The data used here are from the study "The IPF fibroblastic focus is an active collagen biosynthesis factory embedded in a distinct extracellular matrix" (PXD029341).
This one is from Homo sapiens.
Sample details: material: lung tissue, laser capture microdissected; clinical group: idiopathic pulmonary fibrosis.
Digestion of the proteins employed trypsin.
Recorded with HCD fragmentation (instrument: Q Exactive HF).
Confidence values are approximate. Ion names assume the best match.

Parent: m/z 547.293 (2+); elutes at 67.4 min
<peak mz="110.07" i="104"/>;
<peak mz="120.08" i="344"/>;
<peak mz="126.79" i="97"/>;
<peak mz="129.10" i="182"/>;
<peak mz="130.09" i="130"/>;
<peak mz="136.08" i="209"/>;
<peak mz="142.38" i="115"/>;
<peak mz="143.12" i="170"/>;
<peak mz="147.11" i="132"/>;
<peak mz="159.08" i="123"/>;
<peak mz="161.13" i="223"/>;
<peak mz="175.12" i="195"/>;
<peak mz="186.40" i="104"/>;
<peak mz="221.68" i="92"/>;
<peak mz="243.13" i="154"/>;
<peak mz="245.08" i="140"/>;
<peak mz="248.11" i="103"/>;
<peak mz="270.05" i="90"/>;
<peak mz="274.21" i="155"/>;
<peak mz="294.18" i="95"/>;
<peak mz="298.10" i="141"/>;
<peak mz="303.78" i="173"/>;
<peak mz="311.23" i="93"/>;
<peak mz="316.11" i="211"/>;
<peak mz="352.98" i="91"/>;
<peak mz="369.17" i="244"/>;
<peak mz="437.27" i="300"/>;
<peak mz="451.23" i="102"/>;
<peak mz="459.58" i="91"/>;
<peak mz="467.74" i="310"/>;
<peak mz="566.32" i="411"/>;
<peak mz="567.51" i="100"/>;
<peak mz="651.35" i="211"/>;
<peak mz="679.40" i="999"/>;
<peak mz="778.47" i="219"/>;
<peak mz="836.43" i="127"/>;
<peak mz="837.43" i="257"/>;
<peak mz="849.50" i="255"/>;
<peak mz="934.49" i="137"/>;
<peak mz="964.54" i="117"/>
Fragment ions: no ion series assigned
Possible peptides: not identified